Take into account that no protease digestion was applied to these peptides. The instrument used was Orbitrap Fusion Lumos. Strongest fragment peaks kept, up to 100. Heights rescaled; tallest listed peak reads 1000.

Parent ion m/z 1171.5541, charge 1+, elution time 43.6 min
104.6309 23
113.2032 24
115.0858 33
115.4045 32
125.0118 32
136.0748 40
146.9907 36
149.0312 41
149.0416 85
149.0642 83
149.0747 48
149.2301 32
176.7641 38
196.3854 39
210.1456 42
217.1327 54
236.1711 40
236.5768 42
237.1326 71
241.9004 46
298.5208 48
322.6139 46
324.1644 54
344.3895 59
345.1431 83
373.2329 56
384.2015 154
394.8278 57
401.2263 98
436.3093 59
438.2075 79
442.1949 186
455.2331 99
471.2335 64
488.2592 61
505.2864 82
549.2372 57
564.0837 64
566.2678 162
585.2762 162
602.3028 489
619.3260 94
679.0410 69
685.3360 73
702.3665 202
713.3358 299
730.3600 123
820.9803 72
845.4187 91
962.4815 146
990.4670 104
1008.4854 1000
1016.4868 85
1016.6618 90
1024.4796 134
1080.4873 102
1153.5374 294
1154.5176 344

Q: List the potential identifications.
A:
- FPRSNQPYY: secure, 99%

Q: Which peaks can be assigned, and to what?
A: {"136.0748": "Imm-Y", "217.1327": "a2", "345.1431": "y2", "373.2329": "a3", "401.2263": "b3", "442.1949": "y3", "455.2331": "internal PRSN", "471.2335": "b4-NH3", "488.2592": "b4", "585.2762": "b5-NH3", "602.3028": "b5", "702.3665": "a6", "713.3358": "b6-NH3", "730.3600": "b6", "962.4815": "a8", "990.4670": "b8", "1024.4796": "y8", "1153.5374": "prec-H2O", "1154.5176": "prec-NH3"}

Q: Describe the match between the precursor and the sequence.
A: Expected m/z 1171.5531; deviation +0.9 ppm.

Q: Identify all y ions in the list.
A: y2, y3 and y8.

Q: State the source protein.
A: Caprin-1 (CAPRIN1, Q14444, Homo sapiens), residues 597 to 605.

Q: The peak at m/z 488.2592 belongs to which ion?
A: That peak, m/z 488.2592, is b4: the first 4 residues (FPRS), charge 1+.